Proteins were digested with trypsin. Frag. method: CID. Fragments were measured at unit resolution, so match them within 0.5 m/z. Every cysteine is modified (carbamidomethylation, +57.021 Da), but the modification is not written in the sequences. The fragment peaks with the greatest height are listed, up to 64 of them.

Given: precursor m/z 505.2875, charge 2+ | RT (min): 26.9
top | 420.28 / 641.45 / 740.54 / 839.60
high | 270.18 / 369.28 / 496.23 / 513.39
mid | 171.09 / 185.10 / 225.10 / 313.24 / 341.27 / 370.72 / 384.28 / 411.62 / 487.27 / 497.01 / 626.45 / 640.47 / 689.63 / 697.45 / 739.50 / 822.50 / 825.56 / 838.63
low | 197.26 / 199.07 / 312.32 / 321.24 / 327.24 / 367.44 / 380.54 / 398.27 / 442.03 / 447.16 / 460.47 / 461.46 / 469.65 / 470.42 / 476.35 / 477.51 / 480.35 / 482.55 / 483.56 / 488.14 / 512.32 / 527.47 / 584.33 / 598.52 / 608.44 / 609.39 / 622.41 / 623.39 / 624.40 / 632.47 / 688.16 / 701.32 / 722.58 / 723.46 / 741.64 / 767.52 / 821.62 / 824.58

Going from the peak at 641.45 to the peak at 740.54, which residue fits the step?
For a gap of 99.09, the match is valine (V), with residue mass 99.07.

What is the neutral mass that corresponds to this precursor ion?
1008.560 Da, found by subtracting 1.00728 from the m/z and multiplying the difference by 2.

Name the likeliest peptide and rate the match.
AVVVQEAQR(+10)
Est. probability: 99%

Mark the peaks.
171.09 -> b2 | 185.10 -> y1 | 270.18 -> b3 | 313.24 -> y2 | 321.24 -> y5++ | 341.27 -> a4 | 369.28 -> b4 | 370.72 -> y6++ | 384.28 -> y3 | 420.28 -> y7++ | 480.35 -> b5-NH3 | 513.39 -> y4 | 623.39 -> y5-H2O | 624.40 -> y5-NH3 | 626.45 -> b6 | 641.45 -> y5 | 697.45 -> b7 | 723.46 -> y6-NH3 | 740.54 -> y6 | 741.64 -> y6 isotope | 822.50 -> y7-NH3 | 825.56 -> b8 | 839.60 -> y7

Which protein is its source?
Pyruvate dehydrogenase E1 component subunit beta (pdhB, P0A0A3), residues 257 to 265; it is shared, with other genes numbering 2.

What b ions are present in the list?
b2, b3, b4, b6, b7 and b8.

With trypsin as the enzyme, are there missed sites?
It has none.

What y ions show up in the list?
y1, y2, y3, y4, y5, y6 and y7.